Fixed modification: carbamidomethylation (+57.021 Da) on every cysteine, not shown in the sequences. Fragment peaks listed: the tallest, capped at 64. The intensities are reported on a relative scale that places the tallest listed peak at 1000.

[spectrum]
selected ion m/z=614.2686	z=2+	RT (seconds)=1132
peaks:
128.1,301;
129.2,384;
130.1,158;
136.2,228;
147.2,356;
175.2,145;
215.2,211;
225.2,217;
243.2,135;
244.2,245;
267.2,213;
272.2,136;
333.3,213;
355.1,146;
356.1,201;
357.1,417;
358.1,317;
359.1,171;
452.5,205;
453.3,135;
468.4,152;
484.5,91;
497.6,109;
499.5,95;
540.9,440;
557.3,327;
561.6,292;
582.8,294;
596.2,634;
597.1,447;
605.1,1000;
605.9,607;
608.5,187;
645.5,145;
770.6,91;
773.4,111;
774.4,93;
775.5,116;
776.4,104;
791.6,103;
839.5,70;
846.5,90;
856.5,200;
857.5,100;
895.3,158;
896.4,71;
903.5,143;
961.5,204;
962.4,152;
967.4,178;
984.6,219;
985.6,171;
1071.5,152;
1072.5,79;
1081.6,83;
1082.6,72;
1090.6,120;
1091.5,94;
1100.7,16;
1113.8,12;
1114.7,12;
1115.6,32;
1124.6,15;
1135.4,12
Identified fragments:
* 147.2 = y1
* 333.3 = y2
* 775.5 = y6
* 846.5 = y7
* 961.5 = y8
* 1090.6 = y9
* 267.2 = b2
* 895.3 = b8
* 1081.6 = b9
* 129.2 = y1-H2O
* 605.1 = precursor-H2O^2
* 896.4 = b8 M+1
* 962.4 = y8 M+1
* 1082.6 = b9 M+1
* 1091.5 = y9 M+1
Best match: HEDAPESEWK [0.99]
Precursor error: +1.8 ppm
Explained intensity: 27%
Bond coverage: 6 of 9
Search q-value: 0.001
Observed mass: 1226.523 Da

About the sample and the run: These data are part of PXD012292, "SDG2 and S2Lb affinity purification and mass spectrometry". Organism of origin: Arabidopsis thaliana. The sample: material: seedlings; time: 10 days old. Proteins were subjected to digestion with trypsin. Data acquired on Orbitrap Fusion. Fragment masses are of low resolution, good to about 0.5 m/z.